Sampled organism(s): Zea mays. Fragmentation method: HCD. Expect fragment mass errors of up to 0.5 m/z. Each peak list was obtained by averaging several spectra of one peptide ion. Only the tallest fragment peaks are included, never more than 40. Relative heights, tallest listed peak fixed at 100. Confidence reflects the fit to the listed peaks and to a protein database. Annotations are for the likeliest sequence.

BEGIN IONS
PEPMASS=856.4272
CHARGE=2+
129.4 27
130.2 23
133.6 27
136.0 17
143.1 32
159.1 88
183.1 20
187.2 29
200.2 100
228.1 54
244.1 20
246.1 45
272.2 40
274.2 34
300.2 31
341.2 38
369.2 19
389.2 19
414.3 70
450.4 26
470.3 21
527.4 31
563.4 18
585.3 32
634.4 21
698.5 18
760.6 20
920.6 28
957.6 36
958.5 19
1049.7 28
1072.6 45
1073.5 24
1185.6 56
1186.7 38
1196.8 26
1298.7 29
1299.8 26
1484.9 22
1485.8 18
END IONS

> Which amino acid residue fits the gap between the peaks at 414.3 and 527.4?
A difference of 113.1 is observed; it matches leucine or isoleucine (L/I), residue mass 113.1.

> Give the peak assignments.
341.2 is y3; 470.3 is y4; 585.3 is y5; 698.5 is y6; 957.6 is y8; 1072.6 is y9; 1185.6 is y10; 1298.7 is y11; 1484.9 is y12; 228.1 is b2; 414.3 is b3; 527.4 is b4; 187.2 is y2-NH3; 200.2 is a2; 159.1 is Imm-W; 958.5 is y8 isotope; 1073.5 is y9 isotope; 1186.7 is y10 isotope; 1299.8 is y11 isotope; 1485.8 is y12 isotope

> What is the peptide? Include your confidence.
1. NIWLLDMQIDEHGK (0.99)

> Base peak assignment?
Ion: a2. m/z: 200.2. Corresponds to the first 2 residues (NI), charge 1+, minus CO.